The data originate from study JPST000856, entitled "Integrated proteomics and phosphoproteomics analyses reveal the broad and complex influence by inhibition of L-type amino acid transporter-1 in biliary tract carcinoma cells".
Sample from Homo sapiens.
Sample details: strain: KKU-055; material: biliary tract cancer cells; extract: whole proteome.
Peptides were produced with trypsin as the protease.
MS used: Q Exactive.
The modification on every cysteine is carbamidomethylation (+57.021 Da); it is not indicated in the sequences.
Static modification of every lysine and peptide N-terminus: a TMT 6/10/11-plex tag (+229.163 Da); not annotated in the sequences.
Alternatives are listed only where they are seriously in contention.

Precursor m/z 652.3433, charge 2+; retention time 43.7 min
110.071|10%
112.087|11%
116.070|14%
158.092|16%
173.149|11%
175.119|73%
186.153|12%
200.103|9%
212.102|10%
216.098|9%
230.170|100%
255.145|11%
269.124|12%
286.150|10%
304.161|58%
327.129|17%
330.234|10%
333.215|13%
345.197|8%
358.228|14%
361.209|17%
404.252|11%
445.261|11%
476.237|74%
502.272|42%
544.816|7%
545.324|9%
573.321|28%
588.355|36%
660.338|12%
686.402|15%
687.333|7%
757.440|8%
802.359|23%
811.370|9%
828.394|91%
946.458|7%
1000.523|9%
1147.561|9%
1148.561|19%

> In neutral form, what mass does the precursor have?
1302.672 Da, i.e. (m/z − 1.00728) × 2.

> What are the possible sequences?
QSQLAQDER (99%)

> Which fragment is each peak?
immonium R-NH3 112.087
y1-NH3 158.092
y1 175.119
cleaved tag 230.170
y2-H2O 286.150
y2 304.161
a1 330.234
b1 358.228
b2 445.261
a3 545.324
b3 573.321
b4 686.402
b5 757.440
y8 946.458
b7 1000.523
Apparently also in the isolation window: MDPNDQAQR, charge 2, m/z 652.32; its peaks: b2 476.237, y4 502.272, b4 687.333, b5 802.359, y7 828.394